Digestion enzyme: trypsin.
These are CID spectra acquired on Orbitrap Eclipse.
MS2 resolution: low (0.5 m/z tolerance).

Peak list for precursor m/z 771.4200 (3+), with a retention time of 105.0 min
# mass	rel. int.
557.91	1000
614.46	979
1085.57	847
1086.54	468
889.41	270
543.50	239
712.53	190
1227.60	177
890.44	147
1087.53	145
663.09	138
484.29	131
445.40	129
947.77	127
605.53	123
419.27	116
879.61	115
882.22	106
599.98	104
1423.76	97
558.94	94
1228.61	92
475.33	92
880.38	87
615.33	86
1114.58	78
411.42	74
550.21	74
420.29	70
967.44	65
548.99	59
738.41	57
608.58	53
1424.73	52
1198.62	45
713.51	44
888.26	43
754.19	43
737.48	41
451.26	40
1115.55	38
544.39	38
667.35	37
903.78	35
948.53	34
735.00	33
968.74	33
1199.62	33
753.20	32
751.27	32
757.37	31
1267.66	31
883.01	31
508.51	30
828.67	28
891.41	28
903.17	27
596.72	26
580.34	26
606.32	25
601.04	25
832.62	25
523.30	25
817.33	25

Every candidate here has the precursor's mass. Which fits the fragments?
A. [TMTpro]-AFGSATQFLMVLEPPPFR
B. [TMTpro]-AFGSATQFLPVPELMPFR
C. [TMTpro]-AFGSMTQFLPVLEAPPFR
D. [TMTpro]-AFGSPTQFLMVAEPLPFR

The peptide is [TMTpro]-AFGSATQFLPVPELMPFR (B). b and y ions matched to peaks: 14 for A, 19 for B, 5 for C and 5 for D.

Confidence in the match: firm
Ions assigned: y3 at 419.27; y7++ at 445.40; b7++ at 484.29; b2 at 523.30; y9++ at 543.50; y4 at 550.21; b8++ at 557.91; b3 at 580.34; y10++ at 599.98; b9-H2O++ at 605.53; b9++ at 614.46; b10++ at 663.09; b4 at 667.35; b11++ at 712.53; y12++ at 737.48; b5 at 738.41; b14++ at 882.22; y7 at 889.41; y7 iso1 at 890.44; b15++ at 947.77; b7 at 967.44; y9 at 1085.57; y9 iso1 at 1086.54; b8 at 1114.58; b8 iso1 at 1115.55; y10 at 1198.62; y10 iso1 at 1199.62; b9 at 1227.60; b9 iso1 at 1228.61; b11 at 1423.76; b11 iso1 at 1424.73